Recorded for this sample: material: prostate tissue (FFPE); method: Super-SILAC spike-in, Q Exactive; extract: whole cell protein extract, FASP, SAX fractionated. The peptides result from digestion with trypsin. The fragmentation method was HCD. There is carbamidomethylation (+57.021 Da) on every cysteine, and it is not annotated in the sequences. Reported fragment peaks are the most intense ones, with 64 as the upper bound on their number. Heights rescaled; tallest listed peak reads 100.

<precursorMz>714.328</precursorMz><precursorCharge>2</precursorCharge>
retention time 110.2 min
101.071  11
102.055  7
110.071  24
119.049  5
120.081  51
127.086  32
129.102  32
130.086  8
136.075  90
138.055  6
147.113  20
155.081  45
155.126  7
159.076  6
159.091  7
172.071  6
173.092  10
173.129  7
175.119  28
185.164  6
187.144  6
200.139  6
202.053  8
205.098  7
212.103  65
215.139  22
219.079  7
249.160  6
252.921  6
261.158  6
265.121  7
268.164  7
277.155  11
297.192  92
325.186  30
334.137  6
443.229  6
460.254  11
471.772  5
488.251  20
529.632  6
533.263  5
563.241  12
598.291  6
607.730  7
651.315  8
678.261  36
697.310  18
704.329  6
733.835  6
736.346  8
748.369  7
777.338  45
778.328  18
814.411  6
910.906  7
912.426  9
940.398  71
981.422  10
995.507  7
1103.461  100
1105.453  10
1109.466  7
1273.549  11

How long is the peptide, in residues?
Length: 13 residues.

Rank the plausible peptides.
GPGLYYVDSEGN(+0.98)R (prob. 99%)

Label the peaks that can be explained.
mz,ion
102.055,immonium E
127.086,a2
136.075,immonium Y
155.081,b2
175.119,y1
212.103,b3
249.160,internal-LY-CO
268.164,internal-PGL
277.155,internal-LY
297.192,a4
325.186,b4
460.254,a5
488.251,b5
563.241,y5
651.315,b6
678.261,y6
777.338,y7
940.398,y8
1103.461,y9

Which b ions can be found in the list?
b2, b3, b4, b5 and b6.